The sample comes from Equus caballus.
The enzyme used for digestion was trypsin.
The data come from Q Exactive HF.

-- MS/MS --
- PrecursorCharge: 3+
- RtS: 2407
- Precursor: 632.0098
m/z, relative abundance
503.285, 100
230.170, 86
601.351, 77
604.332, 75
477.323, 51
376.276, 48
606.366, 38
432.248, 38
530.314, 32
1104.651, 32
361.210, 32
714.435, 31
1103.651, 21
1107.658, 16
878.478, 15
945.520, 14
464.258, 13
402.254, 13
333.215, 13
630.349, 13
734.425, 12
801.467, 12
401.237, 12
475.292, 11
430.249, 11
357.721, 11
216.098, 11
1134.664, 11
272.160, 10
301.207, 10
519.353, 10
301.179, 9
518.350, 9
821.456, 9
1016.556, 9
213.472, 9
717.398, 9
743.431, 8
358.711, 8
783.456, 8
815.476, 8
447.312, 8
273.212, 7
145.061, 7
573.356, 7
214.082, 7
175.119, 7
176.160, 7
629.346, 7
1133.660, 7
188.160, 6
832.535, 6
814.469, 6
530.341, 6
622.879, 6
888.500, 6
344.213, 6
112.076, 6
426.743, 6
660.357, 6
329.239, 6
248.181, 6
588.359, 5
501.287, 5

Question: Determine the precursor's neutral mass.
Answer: The m/z less the proton mass (1.00728), all multiplied by 3, is 1893.008 Da.

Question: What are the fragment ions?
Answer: 216.098 SGA internal, 230.170 tag ion, 272.160 ALS internal, 358.711 y4-H2O++, 376.276 y1, 402.254 b2, 477.323 y2, 530.314 b3, 573.356 a4, 588.359 y3-H2O, 601.351 b4, 606.366 y3, 714.435 b5, 717.398 y4-NH3, 734.425 y4, 783.456 b6-H2O, 801.467 b6, 821.456 y5, 878.478 y6, 888.500 b7, 945.520 b8, 1016.556 b9

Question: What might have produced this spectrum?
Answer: {"(tmt)-TAQALSSGAGSQETK(tmt)": 0.99}